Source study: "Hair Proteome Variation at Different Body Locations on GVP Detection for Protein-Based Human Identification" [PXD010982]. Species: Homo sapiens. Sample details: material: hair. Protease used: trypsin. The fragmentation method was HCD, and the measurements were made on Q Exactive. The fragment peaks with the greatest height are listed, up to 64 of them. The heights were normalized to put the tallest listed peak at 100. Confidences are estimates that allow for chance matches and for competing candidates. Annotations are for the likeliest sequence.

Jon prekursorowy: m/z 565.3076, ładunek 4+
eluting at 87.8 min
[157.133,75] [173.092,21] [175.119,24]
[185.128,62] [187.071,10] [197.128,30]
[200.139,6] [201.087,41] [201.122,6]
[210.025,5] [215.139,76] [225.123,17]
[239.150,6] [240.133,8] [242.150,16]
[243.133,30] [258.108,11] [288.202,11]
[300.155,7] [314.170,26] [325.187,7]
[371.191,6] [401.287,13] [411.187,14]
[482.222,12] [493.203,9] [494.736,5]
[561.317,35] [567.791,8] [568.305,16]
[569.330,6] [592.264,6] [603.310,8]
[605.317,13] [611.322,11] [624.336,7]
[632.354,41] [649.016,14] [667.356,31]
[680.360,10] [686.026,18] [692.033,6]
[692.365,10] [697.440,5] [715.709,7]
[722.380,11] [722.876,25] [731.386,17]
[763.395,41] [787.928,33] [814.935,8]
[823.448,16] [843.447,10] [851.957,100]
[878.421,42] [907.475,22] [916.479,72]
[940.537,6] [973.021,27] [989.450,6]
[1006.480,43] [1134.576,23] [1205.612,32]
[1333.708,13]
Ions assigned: 157.133 a2+ | 173.092 int(AE-CO) | 175.119 y1+ | 185.128 b2+ | 187.071 int(EG) | 200.139 int(KA) | 201.087 int(AE) | 215.139 int(EL-CO) | 225.123 int(EL-H2O) | 242.150 int(LQ) | 243.133 int(EL) | 258.108 int(EGA) | 288.202 y2+ | 300.155 int(LEG) | 314.170 b3+ | 371.191 int(LEGA) | 401.287 y3+ | 494.736 y8-H2O++ | 561.317 y4+ | 567.791 y9++ | 568.305 y15+++ | 603.310 y10++ | 611.322 y16+++ | 632.354 y5+ | 649.016 y17+++ | 667.356 y11++ | 692.033 y18+++ | 692.365 y18+++ iso1 | 715.709 y19+++ | 722.380 y12-H2O++ | 722.876 y12-NH3++ | 731.386 y12++ | 763.395 y6+ | 787.928 y13++ | 814.935 y14-NH3++ | 823.448 y14++ | 843.447 y15-NH3++ | 851.957 y15++ | 878.421 y7+ | 916.479 y16++ | 973.021 y17++ | 989.450 y8-NH3+ | 1006.480 y8+ | 1134.576 y9+ | 1205.612 y10+ | 1333.708 y11+
Sequence: LAELEGALQKAKQDMAC[+57.0215]LIR 0.99
Modified residues: carbamidomethylation on C17
Formula: C96H168N28O30S2
Theoretical neutral mass: 2257.1923 Da
Matched intensity: 86%
Bond coverage: 19 of 19
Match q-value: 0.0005